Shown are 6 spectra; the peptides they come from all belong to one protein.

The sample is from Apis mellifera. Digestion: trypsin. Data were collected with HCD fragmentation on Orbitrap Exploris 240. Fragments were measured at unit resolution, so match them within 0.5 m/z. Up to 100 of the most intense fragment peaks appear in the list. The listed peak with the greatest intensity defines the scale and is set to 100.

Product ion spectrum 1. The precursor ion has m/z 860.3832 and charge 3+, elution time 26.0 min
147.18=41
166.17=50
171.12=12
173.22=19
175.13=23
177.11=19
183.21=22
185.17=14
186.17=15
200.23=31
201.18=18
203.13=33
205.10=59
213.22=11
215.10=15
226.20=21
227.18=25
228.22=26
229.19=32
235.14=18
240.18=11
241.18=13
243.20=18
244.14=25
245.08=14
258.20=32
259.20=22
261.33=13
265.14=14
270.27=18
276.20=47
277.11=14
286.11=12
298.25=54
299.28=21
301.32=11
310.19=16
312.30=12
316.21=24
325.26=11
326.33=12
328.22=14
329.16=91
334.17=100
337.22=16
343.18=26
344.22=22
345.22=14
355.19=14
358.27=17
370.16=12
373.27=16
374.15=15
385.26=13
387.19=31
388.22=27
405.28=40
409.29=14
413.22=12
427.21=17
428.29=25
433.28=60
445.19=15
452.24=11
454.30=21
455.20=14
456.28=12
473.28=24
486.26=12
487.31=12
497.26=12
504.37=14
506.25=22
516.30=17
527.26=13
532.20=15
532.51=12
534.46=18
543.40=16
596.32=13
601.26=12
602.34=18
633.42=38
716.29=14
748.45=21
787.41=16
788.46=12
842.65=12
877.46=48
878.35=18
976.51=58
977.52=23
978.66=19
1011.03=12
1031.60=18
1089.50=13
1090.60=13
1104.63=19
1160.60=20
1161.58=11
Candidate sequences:
1. DSIEDKVDEEEDAKVEDVEEEK (almost certain, 99%)
Fragment matches:
mz,ion
147.18,y1
175.13,a2
203.13,b2
258.20,y2-H2O
276.20,y2
298.25,b3-H2O
316.21,b3
405.28,y3
427.21,b4-H2O
445.19,b4
516.30,y4-H2O or b9²⁺
633.42,y5
748.45,y6
787.41,b7
877.46,y7
878.35,y7 iso1
976.51,y8
977.52,y8 iso1
1031.60,b9
1104.63,y9
1160.60,b10
1161.58,b10 iso1

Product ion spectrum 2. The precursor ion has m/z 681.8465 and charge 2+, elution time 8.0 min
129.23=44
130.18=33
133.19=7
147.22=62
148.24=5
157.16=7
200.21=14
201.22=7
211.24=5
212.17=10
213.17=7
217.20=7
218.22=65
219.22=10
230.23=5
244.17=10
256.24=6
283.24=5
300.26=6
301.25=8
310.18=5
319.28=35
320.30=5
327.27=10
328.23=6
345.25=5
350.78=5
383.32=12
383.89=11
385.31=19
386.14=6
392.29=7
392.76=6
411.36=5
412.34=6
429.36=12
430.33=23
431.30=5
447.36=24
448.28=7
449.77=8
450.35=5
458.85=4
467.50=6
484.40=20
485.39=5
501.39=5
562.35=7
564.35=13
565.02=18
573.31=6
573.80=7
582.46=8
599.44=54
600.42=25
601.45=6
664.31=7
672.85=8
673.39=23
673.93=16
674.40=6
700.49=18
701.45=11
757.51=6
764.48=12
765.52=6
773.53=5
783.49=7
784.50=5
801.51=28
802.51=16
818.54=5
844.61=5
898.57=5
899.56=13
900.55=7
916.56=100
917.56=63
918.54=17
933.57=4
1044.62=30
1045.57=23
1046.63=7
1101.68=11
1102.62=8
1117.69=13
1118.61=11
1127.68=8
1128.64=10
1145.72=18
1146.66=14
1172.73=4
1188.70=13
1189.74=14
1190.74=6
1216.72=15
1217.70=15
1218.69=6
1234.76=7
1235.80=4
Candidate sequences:
1. RVEVDTTDQTAK (almost certain, 99%)
Fragment matches:
mz,ion
129.23,a1
147.22,y1
200.21,y2-H2O
218.22,y2
256.24,b2
301.25,y3-H2O
319.28,y3
385.31,b3
386.14,b3 iso1
429.36,y4-H2O
430.33,y4-NH3
431.30,y4-NH3 iso1
447.36,y4
448.28,y4 iso1
467.50,b4-NH3
484.40,b4
485.39,b4 iso1
562.35,y5
582.46,b5-NH3
599.44,b5
600.42,b5 iso1
700.49,b6
701.45,b6 iso1
764.48,y7
765.52,y7 iso1
773.53,a7
783.49,b7-H2O
801.51,b7
802.51,b7 iso1
898.57,b8-H2O
899.56,b8-NH3
900.55,b8-NH3 iso1
916.56,b8
917.56,b8 iso1
1044.62,b9
1045.57,b9 iso1
1117.69,a10
1127.68,b10-H2O
1128.64,b10-NH3
1145.72,b10
1146.66,b10 iso1
1188.70,y11-H2O or a11
1189.74,y11-NH3
1190.74,y11-NH3 iso1
1216.72,b11

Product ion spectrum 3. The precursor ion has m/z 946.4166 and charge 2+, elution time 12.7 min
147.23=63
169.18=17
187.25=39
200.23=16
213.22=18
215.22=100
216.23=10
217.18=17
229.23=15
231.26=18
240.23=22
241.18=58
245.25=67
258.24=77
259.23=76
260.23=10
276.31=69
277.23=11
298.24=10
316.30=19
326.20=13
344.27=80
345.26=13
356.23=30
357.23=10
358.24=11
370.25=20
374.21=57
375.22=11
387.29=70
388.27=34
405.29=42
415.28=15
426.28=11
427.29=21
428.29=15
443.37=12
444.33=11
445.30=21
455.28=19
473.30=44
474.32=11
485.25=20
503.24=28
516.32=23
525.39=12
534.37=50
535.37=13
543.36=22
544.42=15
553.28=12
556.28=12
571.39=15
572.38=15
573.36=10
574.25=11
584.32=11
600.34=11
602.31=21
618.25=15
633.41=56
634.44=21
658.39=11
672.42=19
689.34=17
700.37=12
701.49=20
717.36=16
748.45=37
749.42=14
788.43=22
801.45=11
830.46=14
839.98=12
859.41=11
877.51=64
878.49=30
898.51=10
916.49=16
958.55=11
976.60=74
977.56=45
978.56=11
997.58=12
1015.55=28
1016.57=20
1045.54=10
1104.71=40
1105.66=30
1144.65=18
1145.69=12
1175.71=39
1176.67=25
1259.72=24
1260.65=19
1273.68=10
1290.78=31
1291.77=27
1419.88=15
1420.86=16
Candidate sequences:
1. VDEEEDAKVEDVEEEK (almost certain, 99%)
Fragment matches:
mz,ion
147.23,y1
187.25,a2
215.22,b2
258.24,y2-H2O
276.31,y2
316.30,a3
326.20,b3-H2O
344.27,b3
387.29,y3-H2O
405.29,y3
445.30,a4
455.28,b4-H2O
473.30,b4
474.32,b4 iso1
516.32,y4-H2O
534.37,y4
535.37,y4 iso1
584.32,b5-H2O
602.31,b5
633.41,y5
634.44,y5 iso1
689.34,a6
717.36,b6
748.45,y6
749.42,y6 iso1
788.43,b7
877.51,y7
878.49,y7 iso1
898.51,b8-H2O
916.49,b8
958.55,y8-H2O
976.60,y8
977.56,y8 iso1
997.58,b9-H2O
1015.55,b9
1016.57,b9 iso1
1104.71,y9
1105.66,y9 iso1
1144.65,b10
1145.69,b10 iso1
1175.71,y10
1176.67,y10 iso1
1259.72,b11
1260.65,b11 iso1
1273.68,y11-NH3
1290.78,y11
1291.77,y11 iso1
1419.88,y12
1420.86,y12 iso1

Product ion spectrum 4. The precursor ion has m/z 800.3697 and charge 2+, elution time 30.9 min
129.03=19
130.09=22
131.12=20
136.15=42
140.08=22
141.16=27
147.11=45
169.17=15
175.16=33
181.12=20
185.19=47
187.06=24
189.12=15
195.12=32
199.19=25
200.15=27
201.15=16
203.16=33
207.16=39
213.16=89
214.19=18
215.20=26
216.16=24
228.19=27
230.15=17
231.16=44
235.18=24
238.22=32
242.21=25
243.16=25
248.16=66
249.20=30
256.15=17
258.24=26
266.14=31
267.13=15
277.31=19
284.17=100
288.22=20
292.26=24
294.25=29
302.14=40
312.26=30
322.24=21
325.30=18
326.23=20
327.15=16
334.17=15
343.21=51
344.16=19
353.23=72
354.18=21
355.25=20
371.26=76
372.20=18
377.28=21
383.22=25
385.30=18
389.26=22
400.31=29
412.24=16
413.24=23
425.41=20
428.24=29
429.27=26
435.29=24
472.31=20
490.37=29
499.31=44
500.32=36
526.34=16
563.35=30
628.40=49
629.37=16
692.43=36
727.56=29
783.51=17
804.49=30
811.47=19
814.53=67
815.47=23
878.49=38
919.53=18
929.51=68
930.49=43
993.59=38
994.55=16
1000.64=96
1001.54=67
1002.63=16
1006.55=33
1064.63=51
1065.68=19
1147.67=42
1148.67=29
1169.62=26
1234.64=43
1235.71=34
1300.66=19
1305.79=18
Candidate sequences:
1. ETASFADSVEQLM(+15.99)R (almost certain, 99%)
Fragment matches:
mz,ion
175.16,y1
203.16,a2
213.16,b2-H2O
231.16,b2
284.17,b3-H2O
302.14,b3
322.24,y2
371.26,b4-H2O
372.20,b4-H2O iso1
389.26,b4
435.29,y3
563.35,y4
692.43,y5
878.49,y7
993.59,y8
994.55,y8 iso1
1064.63,y9
1065.68,y9 iso1

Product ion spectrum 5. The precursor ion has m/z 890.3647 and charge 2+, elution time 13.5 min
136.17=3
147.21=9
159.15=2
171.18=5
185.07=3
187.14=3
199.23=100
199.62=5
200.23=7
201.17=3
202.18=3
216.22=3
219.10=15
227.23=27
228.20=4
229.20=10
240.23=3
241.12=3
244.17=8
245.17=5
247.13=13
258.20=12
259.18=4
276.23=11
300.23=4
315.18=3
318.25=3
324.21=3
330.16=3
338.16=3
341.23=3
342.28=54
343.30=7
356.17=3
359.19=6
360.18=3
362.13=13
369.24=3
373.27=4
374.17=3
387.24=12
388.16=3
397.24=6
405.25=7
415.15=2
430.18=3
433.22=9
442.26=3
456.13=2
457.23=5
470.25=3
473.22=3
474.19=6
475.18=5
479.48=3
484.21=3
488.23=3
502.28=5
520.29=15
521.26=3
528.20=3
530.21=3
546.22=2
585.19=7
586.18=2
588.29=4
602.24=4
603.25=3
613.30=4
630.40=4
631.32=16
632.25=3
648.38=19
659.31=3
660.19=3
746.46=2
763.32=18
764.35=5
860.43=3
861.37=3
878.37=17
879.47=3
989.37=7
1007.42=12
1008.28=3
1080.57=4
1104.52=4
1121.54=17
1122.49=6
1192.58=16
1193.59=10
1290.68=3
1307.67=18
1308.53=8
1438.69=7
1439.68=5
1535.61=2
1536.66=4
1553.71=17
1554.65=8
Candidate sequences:
1. IIDMDANEDDQDEEK (almost certain, 99%)
Fragment matches:
mz,ion
147.21,y1
199.23,a2
227.23,b2
258.20,y2-H2O
276.23,y2
324.21,b3-H2O
342.28,b3
387.24,y3-H2O
405.25,y3
473.22,b4
502.28,y4-H2O
520.29,y4
521.26,y4 iso1
588.29,b5
630.40,y5-H2O
631.32,y5-NH3 or a6
648.38,y5
659.31,b6
763.32,y6
764.35,y6 iso1
860.43,y7-H2O
861.37,y7-NH3
878.37,y7
879.47,y7 iso1
1007.42,y8
1008.28,y8 iso1
1121.54,y9
1122.49,y9 iso1
1192.58,y10
1193.59,y10 iso1
1307.67,y11
1308.53,y11 iso1
1438.69,y12
1439.68,y12 iso1
1535.61,y13-H2O
1536.66,y13-NH3
1553.71,y13
1554.65,y13 iso1

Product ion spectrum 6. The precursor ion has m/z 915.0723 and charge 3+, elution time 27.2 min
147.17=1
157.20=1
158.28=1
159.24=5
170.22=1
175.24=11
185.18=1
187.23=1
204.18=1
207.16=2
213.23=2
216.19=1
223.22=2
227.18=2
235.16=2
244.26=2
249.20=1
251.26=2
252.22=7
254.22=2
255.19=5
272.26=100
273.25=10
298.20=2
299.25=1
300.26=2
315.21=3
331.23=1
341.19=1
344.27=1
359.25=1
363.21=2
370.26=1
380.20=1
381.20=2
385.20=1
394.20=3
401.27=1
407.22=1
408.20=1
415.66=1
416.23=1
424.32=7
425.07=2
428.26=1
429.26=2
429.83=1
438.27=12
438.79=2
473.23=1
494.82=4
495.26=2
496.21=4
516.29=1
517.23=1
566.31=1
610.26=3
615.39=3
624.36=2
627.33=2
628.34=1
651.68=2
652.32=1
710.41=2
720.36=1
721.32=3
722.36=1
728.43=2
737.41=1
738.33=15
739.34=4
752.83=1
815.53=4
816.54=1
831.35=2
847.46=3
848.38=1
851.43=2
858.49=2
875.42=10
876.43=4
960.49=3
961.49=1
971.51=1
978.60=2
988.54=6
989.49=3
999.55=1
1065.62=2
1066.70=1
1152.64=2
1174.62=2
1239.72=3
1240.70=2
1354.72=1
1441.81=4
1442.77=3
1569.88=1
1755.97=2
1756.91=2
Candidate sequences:
1. HNEDNQHIWQSDSSSYSIVEDPR (almost certain, 99%)
Fragment matches:
mz,ion
159.24,immonium W
175.24,y1
235.16,b2-NH3
252.22,b2
254.22,y2-H2O
255.19,y2-NH3
272.26,y2
438.27,b7²⁺
494.82,b8²⁺
496.21,b4
610.26,b5
615.39,y5
738.33,b6
739.34,b6 iso1
815.53,y7
816.54,y7 iso1
847.46,a7
858.49,b7-NH3
875.42,b7
876.43,b7 iso1
988.54,b8
989.49,b8 iso1
1239.72,y11
1240.70,y11 iso1
1441.81,y13
1442.77,y13 iso1
1755.97,y15
1756.91,y15 iso1

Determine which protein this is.
Heat shock protein 83 (412150, A0A7M7R608).

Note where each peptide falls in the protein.
HNEDNQHIWQSDSSSYSIVEDPR (214-236), DSIEDKVDEEEDAKVEDVEEEK (308-329), VDEEEDAKVEDVEEEK (314-329), RVEVDTTDQTAK (704-715), ETASFADSVEQLMR (735-748), IIDMDANEDDQDEEK (780-794).

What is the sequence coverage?
Covered: 86 of 798 residues = 11%.